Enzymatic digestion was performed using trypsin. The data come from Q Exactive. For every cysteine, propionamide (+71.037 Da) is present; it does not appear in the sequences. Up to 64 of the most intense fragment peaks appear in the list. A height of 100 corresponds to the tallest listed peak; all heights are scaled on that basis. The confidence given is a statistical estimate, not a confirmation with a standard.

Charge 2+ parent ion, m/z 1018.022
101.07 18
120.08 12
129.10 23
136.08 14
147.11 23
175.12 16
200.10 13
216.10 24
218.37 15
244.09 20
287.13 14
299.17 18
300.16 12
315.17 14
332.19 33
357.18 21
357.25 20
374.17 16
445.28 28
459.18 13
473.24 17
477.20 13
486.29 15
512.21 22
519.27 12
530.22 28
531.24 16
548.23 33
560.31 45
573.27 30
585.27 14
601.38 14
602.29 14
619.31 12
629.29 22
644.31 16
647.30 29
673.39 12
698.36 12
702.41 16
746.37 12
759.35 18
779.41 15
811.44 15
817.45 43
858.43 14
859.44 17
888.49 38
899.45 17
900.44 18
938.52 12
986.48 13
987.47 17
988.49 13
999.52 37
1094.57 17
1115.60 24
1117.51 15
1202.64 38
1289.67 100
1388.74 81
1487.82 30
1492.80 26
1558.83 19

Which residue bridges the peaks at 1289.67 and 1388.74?
A gap of 99.07 fits valine (V), residue mass 99.07.

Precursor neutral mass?
A neutral mass of 2034.029 Da follows from (m/z − 1.00728) × 2.

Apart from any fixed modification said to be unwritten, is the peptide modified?
Negative.

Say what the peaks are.
imm. Q at 101.07 | y1-H2O at 129.10 | y1 at 147.11 | int(QA) at 200.10 | int(SQ) at 216.10 | b3-H2O at 244.09 | int(SQA) at 287.13 | int(QAV) at 299.17 | y3-NH3 at 315.17 | y3 at 332.19 | int(SSQA) at 374.17 | y4 at 445.28 | b5-H2O at 459.18 | b5 at 477.20 | b6-H2O at 530.22 | b6 at 548.23 | y5 at 560.31 | a7 at 619.31 | b7-H2O at 629.29 | b7 at 647.30 | y6 at 673.39 | b8 at 746.37 | y8 at 817.45 | y9 at 888.49 | y10-NH3 at 999.52 | y11 at 1115.60 | y12 at 1202.64 | y13 at 1289.67 | y14 at 1388.74 | y15 at 1487.82 | y16 at 1558.83

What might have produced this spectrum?
SSSSQAVVSSVQAGSIDINAK - 99%

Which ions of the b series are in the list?
b5, b6, b7 and b8.

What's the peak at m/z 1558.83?
m/z 1558.83 is y16: the last 16 residues (AVVSSVQAGSIDINAK), charge 1+.

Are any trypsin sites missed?
None were missed.